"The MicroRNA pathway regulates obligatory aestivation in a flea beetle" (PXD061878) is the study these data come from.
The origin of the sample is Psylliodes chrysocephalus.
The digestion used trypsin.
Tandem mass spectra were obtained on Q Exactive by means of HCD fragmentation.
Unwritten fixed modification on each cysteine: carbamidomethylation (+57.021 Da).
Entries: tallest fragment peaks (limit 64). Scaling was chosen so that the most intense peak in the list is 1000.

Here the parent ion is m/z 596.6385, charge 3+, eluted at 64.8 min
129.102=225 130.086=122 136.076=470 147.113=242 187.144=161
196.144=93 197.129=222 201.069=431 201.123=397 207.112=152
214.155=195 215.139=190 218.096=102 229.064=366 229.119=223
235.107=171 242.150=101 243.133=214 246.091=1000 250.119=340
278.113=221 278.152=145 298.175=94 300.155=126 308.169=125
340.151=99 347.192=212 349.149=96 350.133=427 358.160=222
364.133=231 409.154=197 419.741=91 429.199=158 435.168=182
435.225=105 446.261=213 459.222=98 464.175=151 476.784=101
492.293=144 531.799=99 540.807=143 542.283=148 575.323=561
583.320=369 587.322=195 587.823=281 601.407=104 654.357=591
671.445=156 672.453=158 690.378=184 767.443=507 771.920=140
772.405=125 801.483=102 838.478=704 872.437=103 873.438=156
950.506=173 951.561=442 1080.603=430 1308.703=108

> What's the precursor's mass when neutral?
1786.894 Da; that is (m/z − 1.00728) times 3.

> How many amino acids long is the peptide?
The peptide has 16 residues.

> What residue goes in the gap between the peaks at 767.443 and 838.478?
Difference 71.035, in line with alanine (A) (residue mass 71.037).

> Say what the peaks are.
147.113: y1 +K | 347.192: y3 +AE | 446.261: y4 +V | 583.320: y5 +H | 654.357: y6 +A | 767.443: y7 +I | 838.478: y8 +A | 419.741: y8++ | 951.561: y9 +L | 1080.603: y10 +E | 540.807: y10++ | 690.378: y13++ +ADI | 246.091: b2 +MN | 409.154: b3 +Y | 129.102: y1-H2O | 130.086: y1-NH3 | 531.799: y10-H2O++ | 229.064: b2-NH3 | 218.096: a2 | 201.123: DI-CO internal | 207.112: YA-CO internal | 215.139: IE-CO internal | 229.119: DI internal | 235.107: YA internal | 243.133: IE internal | 250.119: NY-CO internal | 278.113: NY internal | 300.155: ADI internal | 308.169: AHV internal | 340.151: DIE-H2O internal | 349.149: NYA internal | 350.133: YAD internal | 358.160: DIE internal | 429.199: ADIE internal | 464.175: NYAD internal | 136.076: Y immonium

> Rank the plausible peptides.
MNYADIELAIAHVAEK (almost certain)